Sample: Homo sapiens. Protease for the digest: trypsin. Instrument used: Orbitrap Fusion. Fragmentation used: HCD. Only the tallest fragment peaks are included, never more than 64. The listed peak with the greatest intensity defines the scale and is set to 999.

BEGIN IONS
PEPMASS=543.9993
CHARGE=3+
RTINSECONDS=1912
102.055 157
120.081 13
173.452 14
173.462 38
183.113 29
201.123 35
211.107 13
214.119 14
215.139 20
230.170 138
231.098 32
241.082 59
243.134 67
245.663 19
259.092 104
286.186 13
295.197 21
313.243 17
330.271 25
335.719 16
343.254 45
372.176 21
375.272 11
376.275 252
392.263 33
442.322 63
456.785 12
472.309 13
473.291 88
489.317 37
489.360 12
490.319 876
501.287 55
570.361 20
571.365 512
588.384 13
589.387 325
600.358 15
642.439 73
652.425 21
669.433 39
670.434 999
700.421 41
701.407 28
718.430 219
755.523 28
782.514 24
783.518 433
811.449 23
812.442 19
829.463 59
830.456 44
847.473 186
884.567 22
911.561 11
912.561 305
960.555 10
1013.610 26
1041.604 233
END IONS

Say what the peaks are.
376.275,y1
490.319,y2
245.663,y2^2
589.387,y3
295.197,y3^2
718.430,y4
847.473,y5
960.555,y6
343.254,b1
442.322,b2
571.365,b3
670.434,b4
783.518,b5
912.561,b6
1041.604,b7
472.309,y2-18
473.291,y2-17
700.421,y4-18
701.407,y4-17
829.463,y5-18
652.425,b4-18
642.439,a4
755.523,a5
884.567,a6
1013.610,a7
214.119,internal VN
215.139,internal IE-28
231.098,internal EE-28
241.082,internal EE-18
243.134,internal IE
259.092,internal EE
372.176,internal IEE
102.055,Imm-E
230.170,whole tag

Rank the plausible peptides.
(+229.16)-LVEVIEEVNK(+229.16) (confidence 0.99)

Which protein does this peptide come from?
Shootin-1 (SHTN1, A0MZ66), residues 172 to 181.